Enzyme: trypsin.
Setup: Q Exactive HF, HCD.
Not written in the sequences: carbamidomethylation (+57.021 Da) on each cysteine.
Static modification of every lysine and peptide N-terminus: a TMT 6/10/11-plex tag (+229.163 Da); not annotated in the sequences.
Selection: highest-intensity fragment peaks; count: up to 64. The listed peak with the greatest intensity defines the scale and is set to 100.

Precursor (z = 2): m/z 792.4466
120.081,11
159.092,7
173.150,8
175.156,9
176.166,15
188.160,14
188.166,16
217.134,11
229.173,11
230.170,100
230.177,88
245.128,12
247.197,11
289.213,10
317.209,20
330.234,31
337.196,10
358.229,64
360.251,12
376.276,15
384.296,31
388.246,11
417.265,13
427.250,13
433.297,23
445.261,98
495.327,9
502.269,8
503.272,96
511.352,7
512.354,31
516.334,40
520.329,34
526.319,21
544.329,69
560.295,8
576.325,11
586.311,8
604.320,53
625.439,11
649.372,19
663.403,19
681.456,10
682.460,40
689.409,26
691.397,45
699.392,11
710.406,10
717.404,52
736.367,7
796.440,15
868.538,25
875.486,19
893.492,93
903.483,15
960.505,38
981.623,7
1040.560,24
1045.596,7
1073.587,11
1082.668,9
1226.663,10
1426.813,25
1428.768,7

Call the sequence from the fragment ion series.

The neutral mass of the precursor (m/z 792.4466, 2+) is 1582.879 Da.

y series | from C-terminus | start H2O + H+ (19.018):
y1 376.276: +357.258 = K(+229.16)
y2 433.297: +57.021 = G
y3 520.329: +87.032 = S
y4 649.372: +129.043 = E
y5 796.440: +147.068 = F
y6 893.492: +97.052 = P
y7 1040.560: +147.068 = F
y9 1226.663: +186.103 = a gap that could be S + V
MH+ minus the last y ion: 357.22 = Q with the terminal +229.16

We read the b series from the N-terminus, starting from a proton (1.007):
b1 358.229: +357.222 = Q with the terminal +229.16
b2 445.261: +87.032 = S
b3 544.329: +99.068 = V
b4 691.397: +147.068 = F

The peptide that matches is QSVFPFESGK, with a calculated mass of 1582.876 Da.

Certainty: 99%
Ion assignments: whole tag (230.170), b2 (445.261), y6 (893.492), b3 (544.329), b1 (358.229), b4 (691.397), a3 (516.334), y3 (520.329), a1 (330.234), y7 (1040.560), y2 (433.297), b3-H2O (526.319), y4 (649.372), y6-H2O (875.486), a4 (663.403), y1 (376.276), y5 (796.440), b2-H2O (427.250), a2 (417.265), FP internal (245.128), FP-CO internal (217.134), immonium F (120.081), y9 (1226.663)